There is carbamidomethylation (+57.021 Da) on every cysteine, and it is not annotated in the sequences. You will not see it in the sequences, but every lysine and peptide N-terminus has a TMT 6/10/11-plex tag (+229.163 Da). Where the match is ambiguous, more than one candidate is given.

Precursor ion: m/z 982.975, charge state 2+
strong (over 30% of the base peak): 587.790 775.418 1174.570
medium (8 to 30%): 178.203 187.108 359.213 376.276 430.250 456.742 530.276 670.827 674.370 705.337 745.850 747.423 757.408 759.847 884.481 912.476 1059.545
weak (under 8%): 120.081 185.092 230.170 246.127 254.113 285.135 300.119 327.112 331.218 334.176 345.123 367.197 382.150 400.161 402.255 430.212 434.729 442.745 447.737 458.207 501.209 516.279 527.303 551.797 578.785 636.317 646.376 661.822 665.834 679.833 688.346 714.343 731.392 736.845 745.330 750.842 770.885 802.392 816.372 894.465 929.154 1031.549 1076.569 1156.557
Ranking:
- EAPFTHFDPSCLFPA 0.99
Theoretical neutral mass: 1963.9341 Da
Protein: Carbonic anhydrase 3 (Ca3, P16015)
Organism: Mus musculus
Observed mass: 1963.935 Da
Annotated peaks:
immonium F	120.081
int. PS	185.092
y2	187.108
cleaved tag	230.170
int. HF	285.135
int. DPS	300.119
int. PSC-H2O	327.112
a1	331.218
y3	334.176
int. PSC	345.123
b1	359.213
int. HFD	400.161
a2	402.255
b2	430.250
int. PSCL	458.207
int. THFD	501.209
b3	527.303
b7++	530.276
b8-H2O++	578.785
b8++	587.790
b9++	636.317
a4	646.376
b10-H2O++	670.827
b4	674.370
b10++	679.833
int. PFTHFD	745.330
a5	747.423
b11-H2O++	750.842
b5-H2O	757.408
b11++	759.847
b5	775.418
a6	884.481
b6-H2O	894.465
b6	912.476
a7	1031.549
b7	1059.545
b8-H2O	1156.557
b8	1174.570

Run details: The sample was taken from Mus musculus. The sample: run type: fraction series; material: liver; genotype: Hlcs floxed; time: 24 h fasted; tmt mix: eGFP-injected control and iCre-injected Hlcs liver knockout; fraction: 6. The proteins underwent trypsin digestion. The mass spectrometer used was Orbitrap Fusion Lumos, with HCD as the fragmentation method.